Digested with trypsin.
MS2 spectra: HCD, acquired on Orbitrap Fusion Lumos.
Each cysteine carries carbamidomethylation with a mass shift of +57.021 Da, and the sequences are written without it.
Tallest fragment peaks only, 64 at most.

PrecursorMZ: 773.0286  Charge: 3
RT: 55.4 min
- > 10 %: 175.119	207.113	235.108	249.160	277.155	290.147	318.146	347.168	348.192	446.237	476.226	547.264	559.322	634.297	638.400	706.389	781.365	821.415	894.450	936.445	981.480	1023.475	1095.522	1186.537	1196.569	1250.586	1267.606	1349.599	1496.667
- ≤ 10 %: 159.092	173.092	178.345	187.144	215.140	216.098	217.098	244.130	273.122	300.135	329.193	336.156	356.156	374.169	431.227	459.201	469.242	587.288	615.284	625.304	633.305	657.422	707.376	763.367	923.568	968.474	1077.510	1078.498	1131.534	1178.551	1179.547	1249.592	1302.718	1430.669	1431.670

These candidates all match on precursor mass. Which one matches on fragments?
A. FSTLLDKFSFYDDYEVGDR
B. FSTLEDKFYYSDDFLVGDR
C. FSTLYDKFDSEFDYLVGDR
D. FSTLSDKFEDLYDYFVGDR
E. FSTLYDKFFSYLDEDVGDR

The answer is B. For the b and y ions, the match counts are 6 for A, 15 for B, 7 for C, 7 for D and 6 for E.

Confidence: high
Assignments: 175.119: y1, 207.113: a2, 217.098: b2-H2O, 235.108: b2, 273.122: y2-NH3, 290.147: y2, 318.146: b3-H2O, 336.156: b3, 347.168: y3, 431.227: b4-H2O, 446.237: y4, 476.226: b8-NH3++, 559.322: y5, 706.389: y6, 936.445: y8, 968.474: b8, 1023.475: y9, 1131.534: b9, 1186.537: y10, 1349.599: y11, 1496.667: b12
Likely co-fragmented peptide: LYATNSLFSAWDR/2 at m/z 772.38, with 277.155: b2, 348.192: b3, 547.264: y4, 634.297: y5, 781.365: y6, 894.450: y7, 981.480: y8, 1095.522: y9, 1196.569: y10, 1267.606: y11, 1430.669: y12